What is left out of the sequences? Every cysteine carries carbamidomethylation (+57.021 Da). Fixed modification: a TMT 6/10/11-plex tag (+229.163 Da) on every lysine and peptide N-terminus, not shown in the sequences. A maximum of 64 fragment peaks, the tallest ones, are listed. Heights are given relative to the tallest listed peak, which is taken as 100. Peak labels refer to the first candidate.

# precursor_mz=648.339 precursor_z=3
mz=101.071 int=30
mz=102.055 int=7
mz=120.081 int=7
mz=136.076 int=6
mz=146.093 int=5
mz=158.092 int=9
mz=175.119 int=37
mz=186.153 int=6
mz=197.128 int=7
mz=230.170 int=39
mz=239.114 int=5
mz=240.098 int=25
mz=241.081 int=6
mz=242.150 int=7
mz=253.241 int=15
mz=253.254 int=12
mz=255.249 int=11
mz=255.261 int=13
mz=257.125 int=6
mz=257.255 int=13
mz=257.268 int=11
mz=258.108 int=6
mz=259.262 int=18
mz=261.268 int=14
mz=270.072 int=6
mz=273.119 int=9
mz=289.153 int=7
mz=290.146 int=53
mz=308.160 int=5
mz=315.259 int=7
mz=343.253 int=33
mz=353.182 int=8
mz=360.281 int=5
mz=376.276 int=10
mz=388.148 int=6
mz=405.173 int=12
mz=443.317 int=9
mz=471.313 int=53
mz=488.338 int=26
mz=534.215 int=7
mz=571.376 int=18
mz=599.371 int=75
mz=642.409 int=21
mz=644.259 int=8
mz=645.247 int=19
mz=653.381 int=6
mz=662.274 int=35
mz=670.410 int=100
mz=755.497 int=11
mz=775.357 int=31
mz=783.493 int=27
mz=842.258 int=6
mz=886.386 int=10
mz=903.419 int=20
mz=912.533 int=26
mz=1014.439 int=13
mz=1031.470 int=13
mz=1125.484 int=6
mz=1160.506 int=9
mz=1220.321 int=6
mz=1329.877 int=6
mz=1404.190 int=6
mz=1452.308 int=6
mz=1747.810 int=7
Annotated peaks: {"101.071": "imm. Q", "102.055": "imm. E", "158.092": "y1-NH3", "175.119": "y1", "230.170": "cleaved tag", "240.098": "int(EQ-H2O)", "242.150": "int(QI)", "257.125": "int(QQ)", "258.108": "int(EQ)", "273.119": "y2-NH3", "290.146": "y2", "315.259": "a1", "343.253": "b1", "388.148": "y3-NH3", "405.173": "y3", "443.317": "a2", "471.313": "b2", "534.215": "y4", "571.376": "a3", "599.371": "b3", "642.409": "a4", "644.259": "y5-H2O", "645.247": "y5-NH3", "653.381": "b4-NH3", "662.274": "y5", "670.410": "b4", "755.497": "a5", "775.357": "y6", "783.493": "b5", "886.386": "y7-NH3", "903.419": "y7", "912.533": "b6", "1014.439": "y8-NH3", "1031.470": "y8"}
Leading candidate: IQQALEQQIQEDDR, probability 0.99
Backbone bonds with an ion: 13 of 13 | Species: Mytilus galloprovincialis | Measured neutral mass: 1941.995 Da | Order not fixed by the main ion series: none

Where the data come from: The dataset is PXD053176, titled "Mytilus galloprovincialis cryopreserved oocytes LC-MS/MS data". Derived from Mytilus galloprovincialis. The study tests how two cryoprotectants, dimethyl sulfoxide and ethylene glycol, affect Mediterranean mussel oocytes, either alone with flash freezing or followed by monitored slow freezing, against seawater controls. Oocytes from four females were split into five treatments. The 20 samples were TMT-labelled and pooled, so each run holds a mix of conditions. Experimental condition: material: oocytes; multiplexed conditions: seawater control, DMSO 1.5 M, ethylene glycol 1.5 M, each cryoprotectant with flash freezing or monitored slow freezing; fraction: 3. The peptides result from digestion with trypsin. Acquisition was done on LTQ Orbitrap Elite.